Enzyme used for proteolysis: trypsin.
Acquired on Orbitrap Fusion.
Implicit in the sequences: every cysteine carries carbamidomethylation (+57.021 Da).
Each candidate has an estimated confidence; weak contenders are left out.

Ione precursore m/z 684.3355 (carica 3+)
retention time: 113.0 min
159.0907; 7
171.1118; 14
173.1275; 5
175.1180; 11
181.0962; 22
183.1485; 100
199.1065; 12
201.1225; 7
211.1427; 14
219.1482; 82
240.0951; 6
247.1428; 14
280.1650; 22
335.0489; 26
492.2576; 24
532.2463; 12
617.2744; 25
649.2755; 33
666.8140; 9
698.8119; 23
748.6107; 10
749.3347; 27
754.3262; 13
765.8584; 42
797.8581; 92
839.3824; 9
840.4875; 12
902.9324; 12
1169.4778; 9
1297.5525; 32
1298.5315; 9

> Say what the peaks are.
y1 at 175.1180, y4 at 492.2576, y6 at 754.3262, y10 at 1169.4778, y12 at 1297.5525, y12^2+ at 649.2755, y13^2+ at 698.8119, y14^2+ at 749.3347, y15^2+ at 797.8581, y17^2+ at 902.9324, b2 at 247.1428, y12-CH4SO^2+ at 617.2744, y13-CH4SO^2+ at 666.8140, y15-CH4SO^2+ at 765.8584, a2 at 219.1482, internal-PT-CO at 171.1118, internal-TV-CO at 173.1275, internal-PT-H2O at 181.0962, internal-PL-CO at 183.1485, internal-PT at 199.1065, internal-TV at 201.1225, internal-PL at 211.1427

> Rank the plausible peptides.
FVPLPTVGAGDDKM[Oxidation]DVMSR - 0.95

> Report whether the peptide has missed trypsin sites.
1 altogether: after K13.